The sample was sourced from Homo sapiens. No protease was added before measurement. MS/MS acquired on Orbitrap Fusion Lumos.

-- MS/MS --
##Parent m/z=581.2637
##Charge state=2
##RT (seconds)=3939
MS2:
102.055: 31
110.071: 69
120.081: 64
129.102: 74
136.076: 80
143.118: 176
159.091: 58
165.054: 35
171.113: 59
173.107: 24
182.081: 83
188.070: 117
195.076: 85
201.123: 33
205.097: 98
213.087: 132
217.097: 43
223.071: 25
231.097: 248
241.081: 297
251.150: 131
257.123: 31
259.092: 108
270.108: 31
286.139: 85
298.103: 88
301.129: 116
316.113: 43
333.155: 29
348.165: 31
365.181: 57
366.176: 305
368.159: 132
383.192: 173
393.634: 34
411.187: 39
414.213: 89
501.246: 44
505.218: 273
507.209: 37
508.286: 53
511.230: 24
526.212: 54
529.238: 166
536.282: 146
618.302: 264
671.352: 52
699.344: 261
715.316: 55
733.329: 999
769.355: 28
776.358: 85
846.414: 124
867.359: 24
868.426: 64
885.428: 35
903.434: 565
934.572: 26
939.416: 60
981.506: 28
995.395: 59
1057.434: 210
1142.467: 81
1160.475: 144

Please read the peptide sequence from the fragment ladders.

The neutral mass calculated from the precursor m/z 581.2637 and charge 2+ is 1160.513 Da.

y ladder (C-terminus first), start = water + proton (19.018):
y1 205.097: +186.079 = W
y2 368.159: +163.062 = Y
y3 505.218: +137.059 = H
y4 618.302: +113.084 = L/I
y5 733.329: +115.027 = D
y6 846.414: +113.085 = L/I
y7 903.434: +57.020 = G
Gap between the last y ion and the whole peptide (MH+): 258.09 = a gap consistent with E + E

From a start of one proton (1.007), the b ions read from the N-terminal end:
b2 259.092: +258.085 = a gap consistent with E + E
b3 316.113: +57.021 = G

Combined: <gap 258.085>GLDLHYW. These steps give only the mass of each gap. Each L may be isoleucine.

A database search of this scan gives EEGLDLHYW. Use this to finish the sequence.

The gap of 258.085 is EE, calculated 258.085.
The peptide's calculated mass is 1160.514 Da.

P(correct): 99%
Identified fragments:
102.055 → a1
110.071 → imm(H)
136.076 → imm(Y)
143.118 → GL-CO internal
159.091 → imm(W)
171.113 → GL internal
205.097 → y1
231.097 → a2
241.081 → b2-H2O
251.150 → LH internal
259.092 → b2
286.139 → GLD internal
298.103 → b3-H2O
301.129 → HY internal
316.113 → b3
366.176 → DLH internal
368.159 → y2
411.187 → b4-H2O
414.213 → LHY internal
505.218 → y3
526.212 → b5-H2O
529.238 → DLHY internal
618.302 → y4
715.316 → y5-H2O
733.329 → y5
776.358 → b7-H2O
846.414 → y6
885.428 → y7-H2O
903.434 → y7
939.416 → b8-H2O